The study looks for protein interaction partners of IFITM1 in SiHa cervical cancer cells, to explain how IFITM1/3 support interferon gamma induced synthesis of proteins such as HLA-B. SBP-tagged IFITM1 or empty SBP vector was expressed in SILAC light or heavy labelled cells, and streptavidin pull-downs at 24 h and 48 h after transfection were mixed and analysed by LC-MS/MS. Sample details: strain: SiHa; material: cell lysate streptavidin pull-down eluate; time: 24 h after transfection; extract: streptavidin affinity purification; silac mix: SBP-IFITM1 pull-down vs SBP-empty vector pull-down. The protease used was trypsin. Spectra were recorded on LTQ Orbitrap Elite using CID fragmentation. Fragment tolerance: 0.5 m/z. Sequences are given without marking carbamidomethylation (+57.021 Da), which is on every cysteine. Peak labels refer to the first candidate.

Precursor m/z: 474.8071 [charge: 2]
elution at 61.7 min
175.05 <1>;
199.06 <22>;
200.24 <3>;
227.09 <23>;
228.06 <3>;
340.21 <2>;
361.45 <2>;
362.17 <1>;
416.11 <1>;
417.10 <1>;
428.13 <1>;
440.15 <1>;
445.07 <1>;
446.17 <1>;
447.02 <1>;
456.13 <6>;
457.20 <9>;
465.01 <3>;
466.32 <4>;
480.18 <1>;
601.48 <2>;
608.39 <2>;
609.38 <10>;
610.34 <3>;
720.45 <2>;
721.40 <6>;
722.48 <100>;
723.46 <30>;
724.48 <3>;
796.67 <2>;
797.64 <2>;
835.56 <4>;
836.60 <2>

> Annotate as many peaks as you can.
* 609.38 = y5
* 722.48 = y6 +L
* 835.56 = y7 +L
* 227.09 = b2 +LL
* 340.21 = b3 +L
* 199.06 = a2
* 610.34 = y5 isotope
* 723.46 = y6 isotope
* 836.60 = y7 isotope

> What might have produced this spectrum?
{"LLLEDLVK[Label:13C(6)]": "almost certain"}

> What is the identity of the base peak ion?
Peak m/z 722.48 -> y6: the last 6 residues (LEDLVK), charge 1+.

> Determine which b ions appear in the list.
b2 and b3.

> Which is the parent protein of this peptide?
Acetyl-CoA carboxylase 1 (ACACA, Q13085), residues 2222 to 2229.